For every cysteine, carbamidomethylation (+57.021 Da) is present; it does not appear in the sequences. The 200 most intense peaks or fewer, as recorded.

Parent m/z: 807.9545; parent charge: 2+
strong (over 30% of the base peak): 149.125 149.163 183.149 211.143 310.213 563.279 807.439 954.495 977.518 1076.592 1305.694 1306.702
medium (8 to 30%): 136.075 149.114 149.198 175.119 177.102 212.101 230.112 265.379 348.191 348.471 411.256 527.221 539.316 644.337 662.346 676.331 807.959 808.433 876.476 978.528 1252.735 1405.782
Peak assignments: 211.143 b2, 183.149 a2, 977.518 y9, 1305.694 y12, 1076.592 y10, 563.279 y5, 310.213 b3, 1306.702 y12+i, 662.346 y6, 876.476 y8, 978.528 y9+i, 348.191 y3, 539.316 b5, 807.959 precursor^2, 644.337 y6-18, 212.101 int. TQ-18, 411.256 b4, 230.112 int. TQ
First choice: PLVTQVTTLVNTNSK (0.99)
Chemical formula: C70H123N19O24
Bond coverage: 9 of 14
Source protein: Catenin alpha-1 (CTNNA1, P35221)
Species: Homo sapiens
Measured neutral mass: 1613.894 Da
Termini: one end was not made by the enzyme
Order not shown by the fragments: P1-L2, T8-L9, N11-T12, N13-K15

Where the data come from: Taxon: Homo sapiens. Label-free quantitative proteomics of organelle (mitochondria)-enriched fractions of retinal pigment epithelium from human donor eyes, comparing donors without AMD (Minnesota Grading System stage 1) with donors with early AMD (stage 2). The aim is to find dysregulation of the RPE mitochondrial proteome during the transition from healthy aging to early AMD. Recorded for this sample: material: retinal pigment epithelium, organelle-enriched fraction; clinical group: no AMD (Minnesota Grading System stage 1). Proteolysis was carried out with trypsin. Spectrometer: Orbitrap Fusion Lumos.